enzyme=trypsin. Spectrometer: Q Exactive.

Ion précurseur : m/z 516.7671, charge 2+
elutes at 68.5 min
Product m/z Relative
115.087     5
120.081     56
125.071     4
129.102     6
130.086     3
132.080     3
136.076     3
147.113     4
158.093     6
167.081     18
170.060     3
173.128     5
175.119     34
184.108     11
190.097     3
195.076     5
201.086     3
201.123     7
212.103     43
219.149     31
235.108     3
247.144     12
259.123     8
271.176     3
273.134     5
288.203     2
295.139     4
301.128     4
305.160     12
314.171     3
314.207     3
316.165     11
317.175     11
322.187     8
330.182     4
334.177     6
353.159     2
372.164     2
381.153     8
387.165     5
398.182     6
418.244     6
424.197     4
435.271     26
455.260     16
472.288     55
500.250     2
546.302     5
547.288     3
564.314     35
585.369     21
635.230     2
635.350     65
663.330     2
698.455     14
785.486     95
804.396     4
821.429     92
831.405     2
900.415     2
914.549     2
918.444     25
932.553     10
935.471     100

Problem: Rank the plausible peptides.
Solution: PNWAELFR (confidence 99%)

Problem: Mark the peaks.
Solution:
120.081  imm. F
158.093  y_1-NH3+
175.119  y_1+
184.108  a_2+
195.076  b_2-NH3+
201.086  internal AE
212.103  b_2+
273.134  internal NW-CO
301.128  internal NW
305.160  y_2-NH3+
314.171  internal AEL
322.187  y_2+
372.164  internal NWA
381.153  b_3-NH3+
387.165  internal WAE
398.182  b_3+
418.244  y_3-NH3+
435.271  y_3+
500.250  internal WAEL
546.302  y_4-H2O+
547.288  y_4-NH3+
564.314  y_4+
635.350  y_5+
804.396  y_6-NH3+
821.429  y_6+
918.444  y_7-NH3+
935.471  y_7+

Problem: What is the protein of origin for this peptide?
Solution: Protein lethal(2)essential for life (724274, A0A7M7FYH1), residues 57 to 64.

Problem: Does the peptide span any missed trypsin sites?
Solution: No site was missed.

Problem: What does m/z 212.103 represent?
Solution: At m/z 212.103 the ion is b_2+, which denotes the first 2 residues (PN), charge 1+.